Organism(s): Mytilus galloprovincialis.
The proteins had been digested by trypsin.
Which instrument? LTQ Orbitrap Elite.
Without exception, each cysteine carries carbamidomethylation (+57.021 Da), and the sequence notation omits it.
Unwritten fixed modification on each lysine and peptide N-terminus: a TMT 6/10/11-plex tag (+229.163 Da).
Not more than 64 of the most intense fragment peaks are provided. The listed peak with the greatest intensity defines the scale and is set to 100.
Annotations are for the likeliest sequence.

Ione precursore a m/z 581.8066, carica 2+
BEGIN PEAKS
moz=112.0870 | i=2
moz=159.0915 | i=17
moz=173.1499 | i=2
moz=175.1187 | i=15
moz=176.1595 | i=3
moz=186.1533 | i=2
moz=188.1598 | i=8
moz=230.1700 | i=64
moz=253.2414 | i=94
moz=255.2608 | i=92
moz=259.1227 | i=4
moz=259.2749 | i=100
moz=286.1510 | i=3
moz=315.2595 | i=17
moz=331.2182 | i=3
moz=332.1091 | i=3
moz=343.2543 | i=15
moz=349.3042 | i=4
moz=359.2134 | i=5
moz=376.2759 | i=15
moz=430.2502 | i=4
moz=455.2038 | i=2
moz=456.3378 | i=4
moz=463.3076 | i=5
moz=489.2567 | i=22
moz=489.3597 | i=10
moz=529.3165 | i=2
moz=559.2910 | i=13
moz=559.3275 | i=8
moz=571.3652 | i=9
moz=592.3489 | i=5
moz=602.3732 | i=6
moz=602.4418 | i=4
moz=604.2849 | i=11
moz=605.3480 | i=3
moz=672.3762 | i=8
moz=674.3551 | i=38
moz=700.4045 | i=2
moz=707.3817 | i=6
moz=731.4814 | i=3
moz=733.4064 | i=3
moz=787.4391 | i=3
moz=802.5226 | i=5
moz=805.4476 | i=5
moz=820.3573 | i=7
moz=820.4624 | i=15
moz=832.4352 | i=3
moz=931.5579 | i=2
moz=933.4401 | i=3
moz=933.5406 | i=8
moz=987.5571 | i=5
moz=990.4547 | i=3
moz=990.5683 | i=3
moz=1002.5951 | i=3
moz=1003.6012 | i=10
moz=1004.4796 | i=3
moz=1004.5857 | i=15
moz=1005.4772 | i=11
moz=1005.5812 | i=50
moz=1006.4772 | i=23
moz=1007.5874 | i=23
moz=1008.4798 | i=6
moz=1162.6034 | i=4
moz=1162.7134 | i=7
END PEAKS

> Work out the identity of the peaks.
175.1187: y1 +R
489.2567: y3 +WQ
604.2849: y4 +D
820.3573: y6 +TN(+0.98)
343.2543: b1 +L
559.3275: b3 +TN(+0.98)
674.3551: b4 +D
286.1510: y2-NH3
315.2595: a1
1162.6034: precursor
112.0870: Imm-R-NH3
159.0915: Imm-W
230.1700: tag ion

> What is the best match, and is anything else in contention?
#1 LTN(+0.98)DWQR, 0.90

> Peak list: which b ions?
b1, b3 and b4.

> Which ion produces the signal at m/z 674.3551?
m/z 674.3551 represents b4, namely the first 4 residues (LTND), charge 1+.